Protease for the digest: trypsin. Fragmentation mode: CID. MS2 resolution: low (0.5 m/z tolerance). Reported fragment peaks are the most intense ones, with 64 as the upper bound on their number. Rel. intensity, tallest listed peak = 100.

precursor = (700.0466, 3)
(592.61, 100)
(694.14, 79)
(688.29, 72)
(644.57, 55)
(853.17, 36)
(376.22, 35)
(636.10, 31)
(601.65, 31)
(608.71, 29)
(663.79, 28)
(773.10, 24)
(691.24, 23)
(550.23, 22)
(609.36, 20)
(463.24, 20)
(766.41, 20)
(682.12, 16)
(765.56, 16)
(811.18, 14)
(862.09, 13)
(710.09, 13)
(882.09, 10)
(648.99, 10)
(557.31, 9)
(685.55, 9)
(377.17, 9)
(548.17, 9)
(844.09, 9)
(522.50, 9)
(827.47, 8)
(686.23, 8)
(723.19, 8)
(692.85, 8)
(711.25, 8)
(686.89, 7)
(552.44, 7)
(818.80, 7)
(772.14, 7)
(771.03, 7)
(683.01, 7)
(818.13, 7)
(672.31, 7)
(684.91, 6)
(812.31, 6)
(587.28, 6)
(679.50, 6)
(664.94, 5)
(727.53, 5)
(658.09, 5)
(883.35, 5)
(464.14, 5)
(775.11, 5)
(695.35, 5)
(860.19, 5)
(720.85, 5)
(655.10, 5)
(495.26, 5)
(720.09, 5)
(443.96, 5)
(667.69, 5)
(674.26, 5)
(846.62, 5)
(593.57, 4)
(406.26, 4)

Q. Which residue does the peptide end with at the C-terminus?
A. It is lysine (K).

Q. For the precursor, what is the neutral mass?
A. Neutral mass: 2097.118 Da; formula: (m/z − 1.00728) × 3.

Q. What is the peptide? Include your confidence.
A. [TMT6plex]-LTPGEVYNLATC[Carbamidomethyl]SSK[TMT6plex]
Assignment confidence: 99%

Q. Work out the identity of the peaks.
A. 376.22 [y1], 377.17 [y1 isotope], 463.24 [y2], 464.14 [y2 isotope], 550.23 [y3], 608.71 [b9++], 644.57 [b10++], 694.14 [prec-H2O+++], 710.09 [y4], 711.25 [y4 isotope], 811.18 [y5], 812.31 [y5 isotope], 862.09 [b14++], 882.09 [y6]

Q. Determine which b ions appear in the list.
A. b9, b10 and b14.